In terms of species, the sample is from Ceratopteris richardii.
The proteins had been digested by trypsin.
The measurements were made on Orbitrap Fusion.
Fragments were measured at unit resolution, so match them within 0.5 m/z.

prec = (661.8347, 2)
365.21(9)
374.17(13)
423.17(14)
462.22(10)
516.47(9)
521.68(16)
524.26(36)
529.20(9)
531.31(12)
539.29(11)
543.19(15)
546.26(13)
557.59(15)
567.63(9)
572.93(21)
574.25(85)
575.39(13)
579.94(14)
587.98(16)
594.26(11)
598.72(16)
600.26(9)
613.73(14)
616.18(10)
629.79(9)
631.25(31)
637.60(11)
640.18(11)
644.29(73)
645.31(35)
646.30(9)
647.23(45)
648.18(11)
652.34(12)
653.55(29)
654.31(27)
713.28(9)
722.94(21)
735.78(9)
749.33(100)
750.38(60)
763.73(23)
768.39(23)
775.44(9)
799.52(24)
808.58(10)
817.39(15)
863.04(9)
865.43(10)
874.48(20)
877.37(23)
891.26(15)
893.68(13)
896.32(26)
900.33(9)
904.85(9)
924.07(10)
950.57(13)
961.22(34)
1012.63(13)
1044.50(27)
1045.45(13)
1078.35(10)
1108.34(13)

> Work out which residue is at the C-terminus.
Tyrosine [Y].

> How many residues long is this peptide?
Peptide length = 13 residues.

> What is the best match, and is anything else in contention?
#1 IAELFPGATGSPY (prob. 99%)

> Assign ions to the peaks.
423.17: y4, 524.26: y5, 546.26: a5, 574.25: b5, 575.39: b5 isotope, 652.34: y7, 749.33: y8, 750.38: y8 isotope, 799.52: b8, 896.32: y9, 900.33: b9, 1044.50: b11, 1045.45: b11 isotope

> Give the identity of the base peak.
That peak, m/z 749.33, is y8: the last 8 residues (PGATGSPY), charge 1+.